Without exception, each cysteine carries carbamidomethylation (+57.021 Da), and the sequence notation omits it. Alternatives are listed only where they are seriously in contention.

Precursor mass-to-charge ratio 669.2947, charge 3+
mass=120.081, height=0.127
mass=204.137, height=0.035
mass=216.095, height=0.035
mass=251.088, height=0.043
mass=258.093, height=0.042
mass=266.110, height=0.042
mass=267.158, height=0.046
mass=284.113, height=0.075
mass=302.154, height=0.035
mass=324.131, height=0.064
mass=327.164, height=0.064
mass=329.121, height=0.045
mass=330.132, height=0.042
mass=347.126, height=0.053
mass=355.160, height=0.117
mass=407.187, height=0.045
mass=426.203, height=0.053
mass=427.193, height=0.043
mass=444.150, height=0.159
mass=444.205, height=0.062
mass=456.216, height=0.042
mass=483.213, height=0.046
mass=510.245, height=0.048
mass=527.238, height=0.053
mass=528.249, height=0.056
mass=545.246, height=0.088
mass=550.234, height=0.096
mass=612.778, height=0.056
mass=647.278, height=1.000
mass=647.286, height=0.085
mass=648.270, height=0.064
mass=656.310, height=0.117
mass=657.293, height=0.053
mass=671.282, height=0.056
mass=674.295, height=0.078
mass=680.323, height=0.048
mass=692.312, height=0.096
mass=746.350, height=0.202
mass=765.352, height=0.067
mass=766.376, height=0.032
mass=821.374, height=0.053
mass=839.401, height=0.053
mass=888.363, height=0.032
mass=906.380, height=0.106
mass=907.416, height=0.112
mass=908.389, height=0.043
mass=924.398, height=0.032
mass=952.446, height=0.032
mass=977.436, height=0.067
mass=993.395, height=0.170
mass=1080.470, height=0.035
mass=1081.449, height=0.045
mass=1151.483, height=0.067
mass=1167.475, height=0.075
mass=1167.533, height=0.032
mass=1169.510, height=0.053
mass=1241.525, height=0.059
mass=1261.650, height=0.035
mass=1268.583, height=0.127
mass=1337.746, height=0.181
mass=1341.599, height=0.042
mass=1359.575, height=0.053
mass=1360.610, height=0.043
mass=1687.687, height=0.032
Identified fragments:
647.278	y6
746.350	y7
993.395	y9
444.150	internal PCAD
120.081	imm. F
355.160	b4-H2O
906.380	y8
550.234	y5
692.312	b7
545.246	b6
1167.475	y11
444.205	b5
426.203	b5-H2O
527.238	b6-H2O
821.374	b8-H2O
839.401	b8
1359.575	b13
1341.599	b13-H2O
204.137	y2
1687.687	b16
888.363	y8-H2O
Peptide call: ETAAATFFSSSCVPCADGK
Chance of being right: 99%
Modified residues: only the fixed ones
Theoretical neutral mass: 2004.8557 Da
Precursor mass error: +3.3 ppm
Bond coverage: 11 of 18
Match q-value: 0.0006
Neutral mass: 2004.862 Da

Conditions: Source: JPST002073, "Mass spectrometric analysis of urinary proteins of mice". The origin of the sample is Mus musculus. Experimental condition: material: urine. Digest: trypsin. Mass spectrometer used: TripleTOF 5600.